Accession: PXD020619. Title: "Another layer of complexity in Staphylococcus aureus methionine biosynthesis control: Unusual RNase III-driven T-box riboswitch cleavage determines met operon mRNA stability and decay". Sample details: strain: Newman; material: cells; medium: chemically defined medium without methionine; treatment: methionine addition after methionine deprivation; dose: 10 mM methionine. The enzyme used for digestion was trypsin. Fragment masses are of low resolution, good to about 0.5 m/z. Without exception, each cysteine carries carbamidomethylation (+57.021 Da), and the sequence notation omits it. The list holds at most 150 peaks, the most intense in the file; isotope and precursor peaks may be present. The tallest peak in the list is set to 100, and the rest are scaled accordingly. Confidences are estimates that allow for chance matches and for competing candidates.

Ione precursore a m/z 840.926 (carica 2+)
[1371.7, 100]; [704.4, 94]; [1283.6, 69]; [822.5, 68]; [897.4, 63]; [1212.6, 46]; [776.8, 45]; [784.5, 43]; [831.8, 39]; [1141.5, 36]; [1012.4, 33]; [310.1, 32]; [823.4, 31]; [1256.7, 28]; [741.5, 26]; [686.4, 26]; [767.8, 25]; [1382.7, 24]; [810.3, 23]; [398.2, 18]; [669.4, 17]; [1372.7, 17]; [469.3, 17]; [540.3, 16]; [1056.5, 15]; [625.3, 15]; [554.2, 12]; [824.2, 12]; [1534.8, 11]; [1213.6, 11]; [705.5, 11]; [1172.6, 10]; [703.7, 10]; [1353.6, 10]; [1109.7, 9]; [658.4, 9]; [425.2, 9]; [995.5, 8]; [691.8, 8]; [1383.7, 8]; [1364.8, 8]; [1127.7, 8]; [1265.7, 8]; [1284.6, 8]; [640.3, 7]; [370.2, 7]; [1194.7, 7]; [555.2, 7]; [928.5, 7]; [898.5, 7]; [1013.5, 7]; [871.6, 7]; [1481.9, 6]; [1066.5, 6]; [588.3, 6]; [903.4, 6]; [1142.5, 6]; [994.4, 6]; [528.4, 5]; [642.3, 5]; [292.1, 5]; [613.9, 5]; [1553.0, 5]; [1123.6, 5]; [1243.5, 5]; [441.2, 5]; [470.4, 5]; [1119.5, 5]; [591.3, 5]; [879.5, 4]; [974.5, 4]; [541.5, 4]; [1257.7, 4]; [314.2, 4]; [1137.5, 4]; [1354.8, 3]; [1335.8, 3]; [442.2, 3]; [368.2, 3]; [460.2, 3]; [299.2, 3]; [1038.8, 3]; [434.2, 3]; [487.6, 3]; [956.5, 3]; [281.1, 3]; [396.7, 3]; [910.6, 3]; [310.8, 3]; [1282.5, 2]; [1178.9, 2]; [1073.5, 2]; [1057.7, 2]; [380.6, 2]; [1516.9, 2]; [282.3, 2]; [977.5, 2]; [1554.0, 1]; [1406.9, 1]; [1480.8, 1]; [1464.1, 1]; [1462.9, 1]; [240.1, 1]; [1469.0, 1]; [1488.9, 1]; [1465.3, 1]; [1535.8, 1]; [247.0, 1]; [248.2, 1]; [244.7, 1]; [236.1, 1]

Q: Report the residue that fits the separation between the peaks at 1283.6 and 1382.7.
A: The match is valine (V): gap 99.1, residue mass 99.1.

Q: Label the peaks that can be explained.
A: 310.1 -> y2, 425.2 -> y3, 554.2 -> y4, 625.3 -> y5, 810.3 -> y7, 897.4 -> y8, 1012.4 -> y9, 1141.5 -> y10, 1212.6 -> y11, 1283.6 -> y12, 642.3 -> y12²⁺, 1382.7 -> y13, 691.8 -> y13²⁺, 741.5 -> y14²⁺, 776.8 -> y15²⁺, 299.2 -> b3, 398.2 -> b4, 469.3 -> b5, 540.3 -> b6, 669.4 -> b7, 784.5 -> b8, 871.6 -> b9, 928.5 -> b10, 1056.5 -> b11, 1127.7 -> b12, 1256.7 -> b13, 1371.7 -> b14, 686.4 -> b14²⁺, 1534.8 -> b15, 292.1 -> y2-H2O, 879.5 -> y8-H2O, 994.4 -> y9-H2O, 995.5 -> y9-NH3, 281.1 -> b3-H2O, 1109.7 -> b12-H2O, 1353.6 -> b14-H2O, 370.2 -> a4, 767.8 -> b15²⁺ or y15-H2O²⁺, 831.8 -> precursor-H2O²⁺, 470.4 -> b5 M+1, 541.5 -> b6 M+1, 898.5 -> y8 M+1, 1013.5 -> y9 M+1, 1057.7 -> b11 M+1, 1142.5 -> y10 M+1, 1213.6 -> y11 M+1, 1257.7 -> b13 M+1, 1284.6 -> y12 M+1, 1372.7 -> b14 M+1, 1383.7 -> y13 M+1

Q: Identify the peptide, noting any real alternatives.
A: KAVVAAEDSGKAEDYK
Chance of being right: 0.99

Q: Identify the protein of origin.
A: Uncharacterized protein SAV0968 (SAV0968, Q99VC2), residues 62 to 77.